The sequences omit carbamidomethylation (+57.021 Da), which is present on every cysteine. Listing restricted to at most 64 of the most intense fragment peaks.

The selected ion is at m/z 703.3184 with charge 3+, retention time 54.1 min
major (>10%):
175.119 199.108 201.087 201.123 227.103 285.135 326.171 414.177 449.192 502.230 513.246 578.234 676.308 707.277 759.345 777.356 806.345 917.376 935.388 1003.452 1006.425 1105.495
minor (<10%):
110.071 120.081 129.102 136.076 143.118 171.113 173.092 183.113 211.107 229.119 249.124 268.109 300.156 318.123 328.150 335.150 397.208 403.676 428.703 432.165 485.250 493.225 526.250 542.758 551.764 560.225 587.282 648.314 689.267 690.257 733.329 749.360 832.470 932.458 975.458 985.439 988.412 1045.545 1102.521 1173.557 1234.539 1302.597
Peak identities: immonium H (110.071), immonium F (120.081), immonium Y (136.076), int(VA-28) (143.118), int(VA) (171.113), int(AE-28) (173.092), y1 (175.119), int(TP) (199.108), int(AE) (201.087), int(EV-28) (201.123), int(EV-18) (211.107), int(PE) (227.103), int(EV) (229.119), b2 (285.135), int(EVA) (300.156), y2-17 (318.123), int(PEV) (326.171), int(TPE) (328.150), y2 (335.150), int(PEVA) (397.208), y6(2+) (403.676), b3 (414.177), b7-18(2+) (428.703), y3-17 (432.165), y3 (449.192), a4 (485.250), b8-18(2+) (493.225), b8(2+) (502.230), b4 (513.246), int(PEVAE) (526.250), b9-18(2+) (542.758), b9(2+) (551.764), y4-18 (560.225), y4 (578.234), b10(2+) (587.282), a5 (648.314), b5 (676.308), y5-18 (689.267), y5-17 (690.257), y5 (707.277), a6 (749.360), b6-18 (759.345), b6 (777.356), y6 (806.345), y7-18 (917.376), y7 (935.388), a8 (975.458), b8-18 (985.439), y8-18 (988.412), b8 (1003.452), y8 (1006.425), b9 (1102.521), y9 (1105.495), b10 (1173.557), y10 (1234.539), b11 (1302.597)
Proposed sequence: FHEVYTPEVAEVEENCR
Confidence in the match: 99%
PTMs: only the fixed ones; Elemental formula: C91H134N24O32S; Calculated mass: 2106.9317 Da; Explained intensity: 96%; Backbone bonds with an ion: 15 of 16; Observed mass: 2106.933 Da; Order taken from the database: F1-H2

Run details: The enzyme used for digestion was trypsin. The spectra come from Orbitrap Exploris 480, and fragmentation was by HCD.